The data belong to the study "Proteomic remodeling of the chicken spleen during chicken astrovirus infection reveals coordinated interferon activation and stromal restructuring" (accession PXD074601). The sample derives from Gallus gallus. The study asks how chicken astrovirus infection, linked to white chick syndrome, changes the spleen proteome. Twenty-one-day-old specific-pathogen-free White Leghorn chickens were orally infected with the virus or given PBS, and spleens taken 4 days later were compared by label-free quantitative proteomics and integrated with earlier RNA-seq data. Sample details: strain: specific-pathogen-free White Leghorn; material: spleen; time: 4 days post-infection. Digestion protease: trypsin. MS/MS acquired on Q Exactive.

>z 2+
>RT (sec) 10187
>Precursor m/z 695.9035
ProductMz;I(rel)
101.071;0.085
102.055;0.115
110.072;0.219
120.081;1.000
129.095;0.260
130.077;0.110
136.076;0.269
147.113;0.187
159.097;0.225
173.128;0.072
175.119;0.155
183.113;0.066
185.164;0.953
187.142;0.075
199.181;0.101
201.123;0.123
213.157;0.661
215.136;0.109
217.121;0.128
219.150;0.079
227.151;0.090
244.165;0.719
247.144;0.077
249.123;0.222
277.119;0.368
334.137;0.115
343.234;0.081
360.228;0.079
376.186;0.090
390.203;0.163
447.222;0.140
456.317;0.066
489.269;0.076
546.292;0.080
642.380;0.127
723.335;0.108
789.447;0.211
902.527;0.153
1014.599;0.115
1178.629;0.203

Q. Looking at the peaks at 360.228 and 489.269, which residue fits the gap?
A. The step is 129.041; glutamate (E) has residue mass 129.043 and matches it.

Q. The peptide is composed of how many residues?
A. 12 residues long.

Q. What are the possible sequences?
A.
#1 IVFELFADIVPK [firm]

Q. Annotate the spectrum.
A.
mz,ion
147.113,y1 +K
244.165,y2 +P
343.234,y3 +V
456.317,y4 +I
642.380,y6 +AD
789.447,y7 +F
902.527,y8 +L
1178.629,y10 +FE
213.157,b2 +IV
360.228,b3 +F
489.269,b4 +E
185.164,a2
219.150,int VF-CO
247.144,int VF
249.123,int FE-CO
277.119,int FE
334.137,int FAD
376.186,int VFE
390.203,int FEL
447.222,int LFAD
102.055,imm(E)
120.081,imm(F)

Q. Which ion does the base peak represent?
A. Peak at m/z 120.081, assigned imm(F): the immonium ion of phenylalanine.